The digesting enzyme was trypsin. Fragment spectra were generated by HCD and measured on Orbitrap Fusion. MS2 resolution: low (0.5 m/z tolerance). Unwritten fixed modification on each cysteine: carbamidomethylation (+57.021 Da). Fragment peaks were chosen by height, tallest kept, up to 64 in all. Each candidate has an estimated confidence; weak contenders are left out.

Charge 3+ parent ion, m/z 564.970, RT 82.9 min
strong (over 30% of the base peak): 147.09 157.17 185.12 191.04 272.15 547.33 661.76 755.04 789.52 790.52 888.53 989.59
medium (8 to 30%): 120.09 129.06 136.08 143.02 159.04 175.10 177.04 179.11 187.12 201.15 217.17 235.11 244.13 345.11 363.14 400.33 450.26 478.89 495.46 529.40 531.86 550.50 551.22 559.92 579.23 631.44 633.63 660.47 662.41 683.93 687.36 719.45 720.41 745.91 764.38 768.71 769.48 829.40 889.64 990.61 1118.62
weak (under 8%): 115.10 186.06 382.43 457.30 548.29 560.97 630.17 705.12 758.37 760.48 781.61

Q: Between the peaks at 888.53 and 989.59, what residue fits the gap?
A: For a gap of 101.06, the match is threonine (T), with residue mass 101.05.

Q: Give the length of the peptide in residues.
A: Length: 15 residues.

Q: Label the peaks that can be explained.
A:
Imm-F 120.09
a2 157.17
y1 175.10
b2 185.12
y2 272.15
y3 400.33
y8²⁺ 495.46
y4-H2O 529.40
y4 547.33
y4 iso1 548.29
y9²⁺ 559.92
y10²⁺ 633.63
y5 660.47
y11²⁺ 661.76
y12²⁺ 719.45
y13-H2O²⁺ 745.91
y13²⁺ 755.04
y14-H2O²⁺ 781.61
y6 789.52
y7 888.53
y7 iso1 889.64
y8 989.59
y8 iso1 990.61
y9 1118.62

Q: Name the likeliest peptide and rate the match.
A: LAADGFETVELFKPR - 99%

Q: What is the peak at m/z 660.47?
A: m/z 660.47 is labelled y5, which refers to the last 5 residues (LFKPR), charge 1+.

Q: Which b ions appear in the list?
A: b2.